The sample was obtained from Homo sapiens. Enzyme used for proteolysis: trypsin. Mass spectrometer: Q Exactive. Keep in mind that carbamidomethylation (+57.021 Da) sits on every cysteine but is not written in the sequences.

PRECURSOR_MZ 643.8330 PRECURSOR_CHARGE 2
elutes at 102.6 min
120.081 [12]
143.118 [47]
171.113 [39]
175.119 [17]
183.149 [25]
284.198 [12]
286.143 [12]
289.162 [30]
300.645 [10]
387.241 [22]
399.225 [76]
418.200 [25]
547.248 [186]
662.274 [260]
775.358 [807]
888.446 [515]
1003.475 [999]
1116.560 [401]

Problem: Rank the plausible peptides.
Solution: GILDILDEENR
Reliability: high

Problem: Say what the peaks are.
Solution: 175.119 -> y1 | 289.162 -> y2 | 418.200 -> y3 | 547.248 -> y4 | 662.274 -> y5 | 775.358 -> y6 | 888.446 -> y7 | 1003.475 -> y8 | 1116.560 -> y9 | 171.113 -> b2 | 284.198 -> b3 | 399.225 -> b4 | 143.118 -> a2

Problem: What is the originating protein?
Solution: Unconventional myosin-VI (MYO6, Q9UM54), residues 524 to 534.

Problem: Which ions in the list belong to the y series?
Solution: y1, y2, y3, y4, y5, y6, y7, y8 and y9.